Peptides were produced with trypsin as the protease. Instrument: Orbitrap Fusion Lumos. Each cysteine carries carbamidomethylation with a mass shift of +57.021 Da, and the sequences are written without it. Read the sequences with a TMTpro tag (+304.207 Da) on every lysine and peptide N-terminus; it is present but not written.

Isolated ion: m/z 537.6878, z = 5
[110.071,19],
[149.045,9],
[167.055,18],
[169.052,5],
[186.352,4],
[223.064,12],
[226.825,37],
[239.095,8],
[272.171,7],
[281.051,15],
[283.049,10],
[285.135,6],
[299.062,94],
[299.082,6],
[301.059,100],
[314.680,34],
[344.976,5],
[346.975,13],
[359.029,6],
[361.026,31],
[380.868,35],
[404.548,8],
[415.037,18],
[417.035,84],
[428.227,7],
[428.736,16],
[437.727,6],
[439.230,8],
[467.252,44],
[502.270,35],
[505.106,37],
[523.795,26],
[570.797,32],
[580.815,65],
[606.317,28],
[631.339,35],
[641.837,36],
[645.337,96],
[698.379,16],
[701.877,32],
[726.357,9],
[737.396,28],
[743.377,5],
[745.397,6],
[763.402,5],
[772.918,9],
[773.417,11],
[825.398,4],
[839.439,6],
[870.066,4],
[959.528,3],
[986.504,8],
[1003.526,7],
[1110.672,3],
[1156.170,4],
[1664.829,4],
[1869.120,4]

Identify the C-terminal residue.
Arginine, symbol R.

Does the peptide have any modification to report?
No, nothing to report.

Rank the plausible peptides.
DRLEDINELAAHFLDAERPR
ID confidence: firm
Close rivals: nothing close

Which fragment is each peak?
110.071 H immonium
272.171 y2
285.135 internal HF
314.680 y5 2+
380.868 y9 3+
404.548 y10 3+
428.227 y11 3+
428.736 y7 2+
467.252 b5 2+
502.270 y8 2+
523.795 b6 2+
570.797 y9 2+
580.815 b7 2+
606.317 y10 2+
641.837 y11 2+
645.337 b8 2+
698.379 y12 2+
701.877 b9 2+
726.357 y6-NH3
737.396 b10 2+
743.377 y6
772.918 b11 2+
773.417 b11 2+ 13C
839.439 y7-NH3
986.504 y8-NH3
1003.526 y8

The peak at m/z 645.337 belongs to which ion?
The signal at m/z 645.337 corresponds to b8 2+, namely the first 8 residues (DRLEDINE), charge 2+.

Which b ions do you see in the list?
b5, b6, b7, b8, b9, b10 and b11.